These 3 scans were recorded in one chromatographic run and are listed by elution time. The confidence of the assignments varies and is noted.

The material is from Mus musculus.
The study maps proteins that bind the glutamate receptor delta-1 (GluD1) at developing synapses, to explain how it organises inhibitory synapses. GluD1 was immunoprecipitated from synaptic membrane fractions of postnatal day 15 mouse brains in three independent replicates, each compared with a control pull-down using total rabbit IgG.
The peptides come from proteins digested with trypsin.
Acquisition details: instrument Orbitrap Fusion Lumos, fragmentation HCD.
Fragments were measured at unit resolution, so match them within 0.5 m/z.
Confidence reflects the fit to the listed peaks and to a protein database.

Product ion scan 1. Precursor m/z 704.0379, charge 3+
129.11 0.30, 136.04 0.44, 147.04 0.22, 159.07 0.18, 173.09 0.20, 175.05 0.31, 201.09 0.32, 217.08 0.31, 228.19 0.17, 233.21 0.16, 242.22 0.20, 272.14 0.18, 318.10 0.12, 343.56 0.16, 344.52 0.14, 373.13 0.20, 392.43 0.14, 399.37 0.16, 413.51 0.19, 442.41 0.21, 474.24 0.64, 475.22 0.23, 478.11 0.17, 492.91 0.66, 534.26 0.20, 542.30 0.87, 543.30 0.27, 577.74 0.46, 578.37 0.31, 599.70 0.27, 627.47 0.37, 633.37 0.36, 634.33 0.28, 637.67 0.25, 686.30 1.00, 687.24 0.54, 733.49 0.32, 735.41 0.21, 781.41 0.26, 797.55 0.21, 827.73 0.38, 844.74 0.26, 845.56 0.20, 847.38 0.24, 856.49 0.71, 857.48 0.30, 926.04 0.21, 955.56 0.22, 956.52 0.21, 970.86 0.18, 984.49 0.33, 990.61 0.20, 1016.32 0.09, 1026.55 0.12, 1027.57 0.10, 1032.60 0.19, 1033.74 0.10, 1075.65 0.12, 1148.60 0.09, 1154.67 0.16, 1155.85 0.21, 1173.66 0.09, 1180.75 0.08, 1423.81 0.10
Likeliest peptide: AEQGRTPLMVAVGLPDPAMR as its M+1 isotope, high
Chemical formula: C90H153N27O27S2
Matched intensity: 45%
Cleavages seen: 8 of 19
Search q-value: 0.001
Stretches of unproven order: A1-E2, Q3-M9, G13-L14, P15-D16, P17-M19
Matched peaks: y6 686.30; b5 or b10²⁺ 542.30; y8 856.49; b9²⁺ 492.91; y4 474.24; y6+i 687.24; b11²⁺ 577.74; b12²⁺ 627.47; b9 984.49; b2 201.09; y1 175.05; y8+i 857.48; y7-H2O 781.41; y4+i 475.22; a2 173.09; b11 1154.67; y10 1026.55; b14 1423.81; y10+i 1027.57

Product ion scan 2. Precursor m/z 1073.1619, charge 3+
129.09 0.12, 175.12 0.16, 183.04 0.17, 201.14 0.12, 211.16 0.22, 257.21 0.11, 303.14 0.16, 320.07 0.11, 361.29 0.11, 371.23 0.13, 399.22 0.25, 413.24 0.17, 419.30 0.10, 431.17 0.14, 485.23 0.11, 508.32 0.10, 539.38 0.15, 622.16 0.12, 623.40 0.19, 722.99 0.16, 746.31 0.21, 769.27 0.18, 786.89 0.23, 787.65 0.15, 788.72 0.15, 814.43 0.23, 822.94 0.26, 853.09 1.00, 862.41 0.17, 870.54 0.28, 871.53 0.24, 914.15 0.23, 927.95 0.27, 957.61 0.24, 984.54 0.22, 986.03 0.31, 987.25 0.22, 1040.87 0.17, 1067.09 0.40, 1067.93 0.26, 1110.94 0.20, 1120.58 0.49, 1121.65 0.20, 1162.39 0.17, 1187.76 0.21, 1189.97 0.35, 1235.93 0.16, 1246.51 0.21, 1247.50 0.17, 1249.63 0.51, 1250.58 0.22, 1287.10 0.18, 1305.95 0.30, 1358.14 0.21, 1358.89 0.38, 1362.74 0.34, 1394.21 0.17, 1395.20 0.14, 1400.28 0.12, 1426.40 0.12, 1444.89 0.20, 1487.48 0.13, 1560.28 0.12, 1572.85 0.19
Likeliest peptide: MNGQASGTEQKNPEGDPLLEYSTFNFWR as its M+1 isotope, high
Chemical formula: C141H206N38O47S
Matched intensity: 42%
Cleavages seen: 14 of 27
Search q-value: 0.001
Stretches of unproven order: M1-G3, S6-T8, E9-N12, P13-D16, P17-L18, T23-N25
Matched peaks: y9 1249.63; y8 1120.58; precursor-H2O³⁺ 1067.09; y10 1362.74; y16²⁺ 986.03; y6 870.54; b18²⁺ 927.95; b16²⁺ 822.94; y7 957.61; y9+i 1250.58; b19²⁺ 984.54; y23²⁺ 1358.14; b12 1246.51; y8+i 1121.65; y12 1572.85; b17-H2O²⁺ 862.41; b4-H2O 413.24; b12+i 1247.50; b3 303.14; y1 175.12; y20²⁺ 1235.93; b4 431.17; y2 361.29; b5-NH3 485.23; y3 508.32

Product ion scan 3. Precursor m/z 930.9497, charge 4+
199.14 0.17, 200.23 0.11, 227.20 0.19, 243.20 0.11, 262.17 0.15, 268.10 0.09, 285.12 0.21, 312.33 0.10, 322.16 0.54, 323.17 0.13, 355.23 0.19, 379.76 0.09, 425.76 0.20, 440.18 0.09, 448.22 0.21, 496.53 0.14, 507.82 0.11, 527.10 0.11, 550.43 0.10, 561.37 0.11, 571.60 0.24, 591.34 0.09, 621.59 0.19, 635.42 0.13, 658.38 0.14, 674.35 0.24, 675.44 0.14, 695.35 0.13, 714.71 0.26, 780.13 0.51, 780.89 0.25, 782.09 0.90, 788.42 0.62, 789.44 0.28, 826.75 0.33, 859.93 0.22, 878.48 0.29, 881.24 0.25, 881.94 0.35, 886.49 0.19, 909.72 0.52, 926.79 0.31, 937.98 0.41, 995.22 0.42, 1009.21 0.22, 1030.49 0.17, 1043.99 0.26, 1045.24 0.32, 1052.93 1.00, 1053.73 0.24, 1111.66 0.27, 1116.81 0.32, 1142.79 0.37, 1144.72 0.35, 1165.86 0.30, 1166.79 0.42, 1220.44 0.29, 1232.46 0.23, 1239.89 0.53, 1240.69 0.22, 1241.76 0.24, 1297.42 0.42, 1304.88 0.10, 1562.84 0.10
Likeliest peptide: FHYLLNPEQVFNLDNGGPTPGLNFFHDTPDFR as its M+2 isotope, medium; else FHYLLNPEQVFNLDN(deam)GGPTPGLNFFHDTPDFR as its M+1 isotope, very low
Matched peaks for the leading candidate: y19²⁺ 1052.93; y13²⁺ 782.09; b6 788.42; y2 322.16; y22²⁺ 1239.89; y16²⁺ 909.72; y18²⁺ 995.22; y17²⁺ 937.98; b9 1142.79; y22³⁺ 826.75; y21²⁺ 1165.86; b6+i 789.44; y15²⁺ 881.24; b10 1241.76; b5 674.35; y23³⁺ 859.93; b2 285.12; b3 448.22; b10²⁺ 621.59; y5 635.42; b4 561.37; b8²⁺ 507.82; y13 1562.84; y9²⁺ 591.34